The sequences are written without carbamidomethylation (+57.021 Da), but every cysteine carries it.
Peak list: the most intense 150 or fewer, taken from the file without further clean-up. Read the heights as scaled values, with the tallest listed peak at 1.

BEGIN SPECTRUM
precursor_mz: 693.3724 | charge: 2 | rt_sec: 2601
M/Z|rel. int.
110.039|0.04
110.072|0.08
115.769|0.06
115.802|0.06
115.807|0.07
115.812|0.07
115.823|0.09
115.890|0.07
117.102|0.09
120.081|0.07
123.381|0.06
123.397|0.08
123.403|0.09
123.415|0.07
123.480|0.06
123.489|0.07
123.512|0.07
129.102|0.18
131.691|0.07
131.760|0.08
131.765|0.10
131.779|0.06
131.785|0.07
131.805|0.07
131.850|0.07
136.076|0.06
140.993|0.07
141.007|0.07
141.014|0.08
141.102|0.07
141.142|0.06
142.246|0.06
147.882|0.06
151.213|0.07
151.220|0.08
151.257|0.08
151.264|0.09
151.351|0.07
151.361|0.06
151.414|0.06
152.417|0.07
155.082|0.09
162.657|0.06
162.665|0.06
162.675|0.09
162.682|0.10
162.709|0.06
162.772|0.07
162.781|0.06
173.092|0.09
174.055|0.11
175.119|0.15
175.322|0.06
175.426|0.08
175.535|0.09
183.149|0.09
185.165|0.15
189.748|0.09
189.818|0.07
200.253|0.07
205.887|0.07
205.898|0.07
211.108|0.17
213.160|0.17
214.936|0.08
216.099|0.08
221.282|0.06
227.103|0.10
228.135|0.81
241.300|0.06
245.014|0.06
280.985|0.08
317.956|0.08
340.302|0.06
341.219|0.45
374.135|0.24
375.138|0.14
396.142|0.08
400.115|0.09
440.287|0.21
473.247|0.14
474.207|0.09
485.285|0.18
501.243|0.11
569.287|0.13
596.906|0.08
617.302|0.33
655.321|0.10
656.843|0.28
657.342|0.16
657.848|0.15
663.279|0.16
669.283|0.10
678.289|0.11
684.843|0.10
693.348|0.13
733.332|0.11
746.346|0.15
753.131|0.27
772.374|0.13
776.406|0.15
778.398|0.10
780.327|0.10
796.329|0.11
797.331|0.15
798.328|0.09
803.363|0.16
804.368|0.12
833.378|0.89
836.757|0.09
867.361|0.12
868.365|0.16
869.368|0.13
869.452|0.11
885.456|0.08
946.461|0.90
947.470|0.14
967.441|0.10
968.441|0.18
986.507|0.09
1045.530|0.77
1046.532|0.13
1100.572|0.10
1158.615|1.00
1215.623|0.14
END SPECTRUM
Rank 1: VQIVLSEGSGPSGR
Reliability: 99%
Formula: C58H100N18O21
Monoisotopic mass: 1384.7310 Da
Intensity explained: 39%
Backbone bonds with an ion: 8 of 13
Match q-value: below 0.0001
Protein's organism: Homo sapiens
Residues whose order the peaks leave open: V1-Q2, G8-S9, G10-G13
Fragment matches: 155.082 int. GP | 175.119 y1 | 185.165 int. IV-CO | 211.108 b2-NH3 | 213.160 int. IV | 228.135 b2 | 341.219 b3 | 440.287 b4 | 473.247 y5 | 617.302 y7 | 746.346 y8 | 833.378 y9 | 946.461 y10 | 947.470 y10 isotope | 1045.530 y11 | 1046.532 y11 isotope | 1158.615 y12

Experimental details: The sample under study is from Homo sapiens. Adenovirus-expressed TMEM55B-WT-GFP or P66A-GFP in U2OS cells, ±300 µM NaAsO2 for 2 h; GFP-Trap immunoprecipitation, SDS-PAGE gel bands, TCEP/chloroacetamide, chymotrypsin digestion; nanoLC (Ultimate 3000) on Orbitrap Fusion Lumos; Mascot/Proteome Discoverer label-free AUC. Conditions of this sample: strain: U2OS; material: cells; genotype: overexpression of TMEM55B-GFP; extract: GFP immunoprecipitation, gel bands. Measured on Orbitrap Fusion Lumos (HCD).